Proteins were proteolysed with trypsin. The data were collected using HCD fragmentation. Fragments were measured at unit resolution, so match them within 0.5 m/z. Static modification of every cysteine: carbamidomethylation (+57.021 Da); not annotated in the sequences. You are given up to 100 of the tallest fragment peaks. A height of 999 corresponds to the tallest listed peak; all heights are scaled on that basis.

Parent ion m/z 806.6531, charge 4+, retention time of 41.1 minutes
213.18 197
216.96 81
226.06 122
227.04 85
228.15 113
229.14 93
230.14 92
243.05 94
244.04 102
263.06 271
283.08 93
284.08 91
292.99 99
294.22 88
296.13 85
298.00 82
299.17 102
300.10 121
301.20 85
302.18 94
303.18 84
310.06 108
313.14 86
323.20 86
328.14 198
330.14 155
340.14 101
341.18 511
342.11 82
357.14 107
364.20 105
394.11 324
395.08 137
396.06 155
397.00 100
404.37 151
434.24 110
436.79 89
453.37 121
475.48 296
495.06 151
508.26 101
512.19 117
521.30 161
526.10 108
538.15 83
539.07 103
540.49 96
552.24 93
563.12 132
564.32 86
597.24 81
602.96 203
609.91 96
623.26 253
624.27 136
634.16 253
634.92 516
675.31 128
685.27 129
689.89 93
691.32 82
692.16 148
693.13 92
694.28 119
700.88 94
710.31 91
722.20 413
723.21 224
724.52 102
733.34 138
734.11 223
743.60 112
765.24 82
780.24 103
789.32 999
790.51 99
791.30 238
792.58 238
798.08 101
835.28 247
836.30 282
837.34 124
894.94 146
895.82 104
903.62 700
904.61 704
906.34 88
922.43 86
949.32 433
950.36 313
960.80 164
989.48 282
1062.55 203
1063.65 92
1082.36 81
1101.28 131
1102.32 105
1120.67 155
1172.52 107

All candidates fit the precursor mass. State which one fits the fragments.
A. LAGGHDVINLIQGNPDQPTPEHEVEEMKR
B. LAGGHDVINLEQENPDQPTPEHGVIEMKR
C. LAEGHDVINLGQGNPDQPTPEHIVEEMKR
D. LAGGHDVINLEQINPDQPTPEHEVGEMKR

LAEGHDVINLGQGNPDQPTPEHIVEEMKR, option C. Totals of matched b and y ions: 10 for A, 9 for B, 25 for C and 9 for D.

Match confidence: 98%
Fragment assignments:
434.24: y3
508.26: b5
563.12: y4
623.26: b6
624.27: b6 M+1
692.16: y5
722.20: b7
723.21: b7 M+1
791.30: y6
835.28: b8
903.62: y15++
904.61: y7
949.32: b9
950.36: b9 M+1
1062.55: b10
1063.65: b10 M+1